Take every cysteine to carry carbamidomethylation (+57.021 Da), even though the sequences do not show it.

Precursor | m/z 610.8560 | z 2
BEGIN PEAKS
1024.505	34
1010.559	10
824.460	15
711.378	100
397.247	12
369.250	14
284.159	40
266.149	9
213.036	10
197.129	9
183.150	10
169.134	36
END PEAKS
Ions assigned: 183.150 -> a2, 266.149 -> internal PSV-H2O, 284.159 -> internal PSV, 369.250 -> a4, 397.247 -> b4, 711.378 -> y7, 824.460 -> y8, 1010.559 -> y10
Match: IPSVLPTPPSGR
Confidence in the match: high
Mods: none | Molecular formula: C55H93N15O16 | Precursor error: +4.1 ppm | Backbone bonds with an ion: 3 of 11 | Precursor neutral mass: 1219.697 Da | Order not fixed by the main ion series: I1-P2, S3-V4, P6-R12

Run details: Organism(s): Microbacterium sp. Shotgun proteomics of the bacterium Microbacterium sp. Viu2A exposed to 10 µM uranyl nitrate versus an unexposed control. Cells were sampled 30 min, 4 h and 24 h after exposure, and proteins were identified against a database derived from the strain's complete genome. Sample details: strain: Viu2A. The sample was digested using trypsin. The mass spectrometer was Q Exactive HF.